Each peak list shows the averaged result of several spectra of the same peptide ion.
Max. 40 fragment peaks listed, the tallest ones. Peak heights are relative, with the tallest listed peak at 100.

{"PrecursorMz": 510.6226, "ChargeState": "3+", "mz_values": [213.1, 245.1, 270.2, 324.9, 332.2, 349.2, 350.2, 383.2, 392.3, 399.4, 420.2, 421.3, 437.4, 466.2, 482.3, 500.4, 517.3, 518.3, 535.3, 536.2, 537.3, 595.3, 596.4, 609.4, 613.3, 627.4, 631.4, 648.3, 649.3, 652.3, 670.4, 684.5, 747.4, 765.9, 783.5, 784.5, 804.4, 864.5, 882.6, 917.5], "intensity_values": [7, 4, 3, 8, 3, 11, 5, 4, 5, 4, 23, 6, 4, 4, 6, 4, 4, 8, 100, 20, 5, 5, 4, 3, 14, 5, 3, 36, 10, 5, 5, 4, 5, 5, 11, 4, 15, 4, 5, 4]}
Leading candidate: VGLETLLGVLN[+0.9840]ASSR
Est. probability: 0.99
PTMs: deamidation on N11
Monoisotopic mass: 1528.8461 Da
Backbone bonds with an ion: 10 of 14
Organism: Escherichia coli
Order taken from the database: V1-L3, S13-R15
Fragment assignments: y2-NH3 = 245.1, b3 = 270.2, y6²⁺ = 324.9, y3-NH3 = 332.2, y3 = 349.2, b8²⁺ = 392.3, b4 = 399.4, y4 = 420.2, y4 13C = 421.3, b5-H2O = 482.3, b5 = 500.4, y5-H2O = 517.3, y5-NH3 = 518.3, y5 = 535.3, y5 13C = 536.2, b6-H2O = 595.3, b6 = 613.3, y6 = 648.3, y6 13C = 649.3, y7 = 747.4, b8 = 783.5, b8 13C = 784.5, y8 = 804.4, b9-H2O = 864.5, b9 = 882.6, y9 = 917.5

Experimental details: Derived from Escherichia coli. Method used for fragmentation: HCD. The fragment scans are low resolution (about ±0.5 m/z).